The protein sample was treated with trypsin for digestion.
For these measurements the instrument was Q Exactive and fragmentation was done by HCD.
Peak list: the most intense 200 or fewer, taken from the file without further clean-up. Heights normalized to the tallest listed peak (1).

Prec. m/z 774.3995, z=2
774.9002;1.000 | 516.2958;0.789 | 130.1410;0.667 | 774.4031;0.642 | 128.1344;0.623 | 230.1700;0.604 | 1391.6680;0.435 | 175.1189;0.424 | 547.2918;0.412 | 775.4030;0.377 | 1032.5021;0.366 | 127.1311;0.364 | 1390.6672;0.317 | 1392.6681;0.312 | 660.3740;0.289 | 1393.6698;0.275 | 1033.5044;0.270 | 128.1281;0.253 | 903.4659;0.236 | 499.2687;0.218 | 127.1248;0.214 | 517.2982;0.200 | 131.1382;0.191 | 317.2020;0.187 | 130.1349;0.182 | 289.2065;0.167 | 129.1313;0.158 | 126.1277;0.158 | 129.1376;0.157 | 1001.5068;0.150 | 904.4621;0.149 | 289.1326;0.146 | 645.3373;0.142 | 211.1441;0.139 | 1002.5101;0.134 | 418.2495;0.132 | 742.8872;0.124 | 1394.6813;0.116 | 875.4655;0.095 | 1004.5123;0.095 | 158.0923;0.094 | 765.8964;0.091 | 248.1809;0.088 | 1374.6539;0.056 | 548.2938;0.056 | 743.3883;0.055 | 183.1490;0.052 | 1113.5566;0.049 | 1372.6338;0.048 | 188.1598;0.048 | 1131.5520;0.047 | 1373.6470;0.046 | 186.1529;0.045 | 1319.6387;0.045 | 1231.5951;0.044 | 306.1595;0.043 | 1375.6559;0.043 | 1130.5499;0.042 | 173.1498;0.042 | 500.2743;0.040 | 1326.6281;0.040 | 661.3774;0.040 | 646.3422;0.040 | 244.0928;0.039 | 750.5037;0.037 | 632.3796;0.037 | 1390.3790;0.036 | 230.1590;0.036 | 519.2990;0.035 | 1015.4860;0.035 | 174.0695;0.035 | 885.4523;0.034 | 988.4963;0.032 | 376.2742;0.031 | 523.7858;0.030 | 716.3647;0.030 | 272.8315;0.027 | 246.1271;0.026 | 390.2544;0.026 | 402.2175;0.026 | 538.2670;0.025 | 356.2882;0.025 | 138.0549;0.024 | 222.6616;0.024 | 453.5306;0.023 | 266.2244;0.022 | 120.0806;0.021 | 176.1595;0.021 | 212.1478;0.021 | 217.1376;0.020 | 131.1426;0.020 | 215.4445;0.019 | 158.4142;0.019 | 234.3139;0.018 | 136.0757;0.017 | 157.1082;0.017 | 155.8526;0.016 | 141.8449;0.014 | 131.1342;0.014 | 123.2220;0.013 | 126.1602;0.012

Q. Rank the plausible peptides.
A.
* [+229.1629]-STELNEEPLMR 99%

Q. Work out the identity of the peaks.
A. 774.9002 = parent^2+ M+1, 516.2958 = y4, 130.1410 = reporter ion, 774.4031 = parent^2+, 128.1344 = reporter ion, 230.1700 = intact tag, 175.1189 = y1, 547.2918 = b3, 775.4030 = parent^2+ M+2, 1032.5021 = b7, 127.1311 = reporter ion, 660.3740 = b4, 1033.5044 = b7 M+1, 128.1281 = reporter ion, 903.4659 = b6, 499.2687 = y4-NH3, 127.1248 = reporter ion, 517.2982 = y4 M+1, 131.1382 = reporter ion, 317.2020 = b1, 130.1349 = reporter ion, 289.2065 = a1, 129.1313 = reporter ion, 126.1277 = reporter ion, 129.1376 = reporter ion, 1001.5068 = y8, 904.4621 = b6 M+1, 289.1326 = y2-NH3, 645.3373 = y5, 211.1441 = int PL, 1002.5101 = y8 M+1, 418.2495 = b2, 875.4655 = a6, 1004.5123 = a7, 158.0923 = y1-NH3, 548.2938 = b3 M+1, 183.1490 = int PL-CO, 1131.5520 = y9 M+1, 1231.5951 = y10, 306.1595 = y2, 1130.5499 = y9, 500.2743 = y4-NH3 M+1, 661.3774 = b4 M+1, 646.3422 = y5 M+1, 244.0928 = int NE, 632.3796 = a4, 519.2990 = a3, 1015.4860 = b7-NH3, 885.4523 = b6-H2O, 390.2544 = a2, 402.2175 = y3-NH3, 212.1478 = int PL M+1, 131.1426 = reporter ion, 157.1082 = y1-H2O, 131.1342 = reporter ion

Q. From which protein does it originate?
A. Collagen alpha-3(VI) chain (COL6A3, P12111), residues 2801 to 2811.

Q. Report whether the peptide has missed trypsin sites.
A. None.